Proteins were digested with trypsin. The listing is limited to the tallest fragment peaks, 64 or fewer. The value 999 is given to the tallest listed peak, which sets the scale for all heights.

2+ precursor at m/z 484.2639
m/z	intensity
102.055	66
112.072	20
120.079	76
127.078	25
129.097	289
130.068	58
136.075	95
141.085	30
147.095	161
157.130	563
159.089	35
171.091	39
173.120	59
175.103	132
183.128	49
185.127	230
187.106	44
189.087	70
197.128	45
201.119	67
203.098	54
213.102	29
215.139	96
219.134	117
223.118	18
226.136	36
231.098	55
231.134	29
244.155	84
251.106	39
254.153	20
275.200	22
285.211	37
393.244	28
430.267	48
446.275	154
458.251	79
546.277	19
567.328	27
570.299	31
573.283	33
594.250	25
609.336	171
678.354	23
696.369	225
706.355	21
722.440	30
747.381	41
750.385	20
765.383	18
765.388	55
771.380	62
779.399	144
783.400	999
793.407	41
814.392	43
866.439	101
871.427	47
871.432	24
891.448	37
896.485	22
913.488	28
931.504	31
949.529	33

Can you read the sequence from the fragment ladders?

The precursor is at m/z 484.2639, its charge is 2+, and its neutral mass is 966.513 Da.

y ladder (C-terminus first), start = water + proton (19.018):
y? 446.275: +427.257 = a gap (residues unknown)
y? 609.336: +163.061 = Y
y? 696.369: +87.033 = S
y? 783.400: +87.031 = S
y? 896.485: +113.085 = L/I
From the final y ion to the full peptide (MH+): 71.04 = A

b series, read from the N-terminus, starting from a proton (1.007):
b2 185.127: +184.120 = maybe A + L/I; order not shown
b? 793.407: +608.280 = a gap (residues unknown)
Step from the final b ion to the whole peptide (MH+ - H2O): 156.10 = R

b 793.407 plus y 446.275 differs from the neutral mass plus two protons by 271.15 = a gap (residues unknown)

From these steps alone: ALSSY(271.15 Da)R. L = Leu or Ile.

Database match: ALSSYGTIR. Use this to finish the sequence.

271.15: GTI, 271.153 by calculation
Whole peptide: calculated 966.513 Da, measured 966.513.

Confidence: firm, 99%
Peak annotations: 136.075: imm Y; 185.127: b2; 254.153: b3-H2O; 446.275: y4; 609.336: y5; 678.354: y6-H2O; 696.369: y6; 765.388: y7-H2O; 783.400: y7; 793.407: b8; 896.485: y8